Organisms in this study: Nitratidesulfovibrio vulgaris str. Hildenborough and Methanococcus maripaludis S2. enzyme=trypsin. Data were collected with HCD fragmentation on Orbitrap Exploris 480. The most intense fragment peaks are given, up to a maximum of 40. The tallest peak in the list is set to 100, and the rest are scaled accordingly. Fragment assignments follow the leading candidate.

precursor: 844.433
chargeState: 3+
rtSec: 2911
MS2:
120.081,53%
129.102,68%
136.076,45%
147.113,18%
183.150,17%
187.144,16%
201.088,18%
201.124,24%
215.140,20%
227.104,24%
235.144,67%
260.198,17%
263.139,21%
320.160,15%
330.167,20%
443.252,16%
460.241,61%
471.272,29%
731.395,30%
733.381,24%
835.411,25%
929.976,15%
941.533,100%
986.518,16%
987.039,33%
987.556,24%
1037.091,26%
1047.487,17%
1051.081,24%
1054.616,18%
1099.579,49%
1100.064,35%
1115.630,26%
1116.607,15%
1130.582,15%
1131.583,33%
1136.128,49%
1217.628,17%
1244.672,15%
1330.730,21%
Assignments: F immonium (120.081), y1-H2O (129.102), y1 (147.113), y20+++ (733.381), y17++ (929.976), y18++ (986.518), y9 (1047.487), y20++ (1099.579)
Peptide: EGFPEIAEVLKSIAFEEAEHASK, probability 60%
Neutral mass: 2530.277 Da
Further peaks fit a co-eluting peptide: YVGLDAEETFKLLIPLGTIPESK [z=3] - b2 (263.139), b3 (320.160), y4 (460.241), y7 (731.395), y9 (941.533), y10 (1054.616)